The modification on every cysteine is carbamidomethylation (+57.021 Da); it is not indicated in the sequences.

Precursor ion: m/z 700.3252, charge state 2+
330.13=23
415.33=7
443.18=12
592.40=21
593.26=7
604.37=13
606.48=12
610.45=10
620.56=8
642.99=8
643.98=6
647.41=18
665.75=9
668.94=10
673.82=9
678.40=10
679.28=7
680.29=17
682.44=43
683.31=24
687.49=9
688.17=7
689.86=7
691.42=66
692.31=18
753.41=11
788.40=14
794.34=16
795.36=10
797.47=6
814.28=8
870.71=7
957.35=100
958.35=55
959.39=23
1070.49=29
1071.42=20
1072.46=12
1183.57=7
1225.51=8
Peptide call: TDIIYM[+15.9949]DDEIR - 99%
Mods: oxidation on M6
Chemical formula: C59H94N14O23S
Calculated monoisotopic mass: 1398.6337 Da
Explained intensity: 58%
Bond coverage: 6 of 10
Protein's organism: Ceratopteris richardii
Observed mass: 1398.636 Da
Identified fragments: 330.13: b3, 415.33: a4, 443.18: b4, 592.40: y9^2, 606.48: b5, 647.41: y5, 691.42: prec-H2O^2, 753.41: b6, 794.34: y6, 795.36: y6+i, 957.35: y7, 958.35: y7+i, 1070.49: y8, 1071.42: y8+i, 1183.57: y9, 1225.51: b10

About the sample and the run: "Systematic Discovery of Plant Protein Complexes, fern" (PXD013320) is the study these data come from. Taxon: Ceratopteris richardii. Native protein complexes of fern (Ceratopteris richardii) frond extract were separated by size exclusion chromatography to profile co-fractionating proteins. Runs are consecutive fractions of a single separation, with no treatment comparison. Sample details: run type: fraction series; material: frond extract; extract: native extract, size exclusion chromatography. Proteins were cut into peptides with trypsin. Data acquired on Orbitrap Fusion. The fragment scans are low resolution (about ±0.5 m/z).